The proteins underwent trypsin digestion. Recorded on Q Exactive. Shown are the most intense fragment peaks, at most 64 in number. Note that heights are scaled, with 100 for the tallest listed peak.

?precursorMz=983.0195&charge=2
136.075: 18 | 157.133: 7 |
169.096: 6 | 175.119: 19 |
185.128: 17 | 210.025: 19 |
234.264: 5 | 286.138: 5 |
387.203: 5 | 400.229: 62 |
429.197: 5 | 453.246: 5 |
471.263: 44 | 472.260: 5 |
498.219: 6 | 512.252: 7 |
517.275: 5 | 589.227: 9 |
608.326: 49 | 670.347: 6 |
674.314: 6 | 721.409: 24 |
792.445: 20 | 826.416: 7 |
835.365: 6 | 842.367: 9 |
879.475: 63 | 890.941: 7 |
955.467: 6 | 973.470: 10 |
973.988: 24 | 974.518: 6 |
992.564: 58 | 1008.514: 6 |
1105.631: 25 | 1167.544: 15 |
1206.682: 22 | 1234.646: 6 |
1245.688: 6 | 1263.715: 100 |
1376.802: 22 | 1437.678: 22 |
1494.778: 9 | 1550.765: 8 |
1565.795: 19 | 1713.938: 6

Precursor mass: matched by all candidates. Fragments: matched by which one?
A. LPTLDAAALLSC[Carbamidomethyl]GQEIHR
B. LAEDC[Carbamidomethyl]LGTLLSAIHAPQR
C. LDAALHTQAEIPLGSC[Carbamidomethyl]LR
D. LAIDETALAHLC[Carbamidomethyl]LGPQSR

Selected: B, LAEDC[Carbamidomethyl]LGTLLSAIHAPQR.

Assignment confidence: 99%
Interpreted peaks: a2 157.13, internal-AP 169.10, y1 175.12, b2 185.13, y3 400.23, b4 429.20, y4 471.26, b5 589.23, y5 608.33, y6 721.41, y7 792.45, b8-H2O 842.37, y8 879.48, y16^2+ 890.94, b9-H2O 955.47, b9 973.47, y9 992.56, y10 1105.63, y11 1206.68, y12-H2O 1245.69, y12 1263.72, y13 1376.80, b14 1494.78, b15 1565.80